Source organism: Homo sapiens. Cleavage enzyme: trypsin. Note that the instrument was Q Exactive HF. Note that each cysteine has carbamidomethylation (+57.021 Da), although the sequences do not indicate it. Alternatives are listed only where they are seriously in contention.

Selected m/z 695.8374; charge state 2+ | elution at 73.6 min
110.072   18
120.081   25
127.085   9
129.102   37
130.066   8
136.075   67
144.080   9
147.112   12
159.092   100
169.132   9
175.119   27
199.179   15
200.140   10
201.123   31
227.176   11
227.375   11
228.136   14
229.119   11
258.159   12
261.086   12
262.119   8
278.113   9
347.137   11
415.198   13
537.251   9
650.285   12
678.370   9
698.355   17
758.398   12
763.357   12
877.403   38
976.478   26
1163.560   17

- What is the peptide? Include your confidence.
  DLWVNIDQMEK
Probability correct: 99%

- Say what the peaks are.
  {"129.102": "y1-H2O", "147.112": "y1", "159.092": "immonium W", "201.123": "a2", "229.119": "b2", "415.198": "b3", "650.285": "y5", "763.357": "y6", "877.403": "y7", "976.478": "y8"}

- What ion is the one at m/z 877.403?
  What appears at m/z 877.403 is y7, namely the last 7 residues (NIDQMEK), charge 1+.

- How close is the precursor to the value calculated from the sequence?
  The m/z calculates to 695.8372, so the error is +0.3 ppm.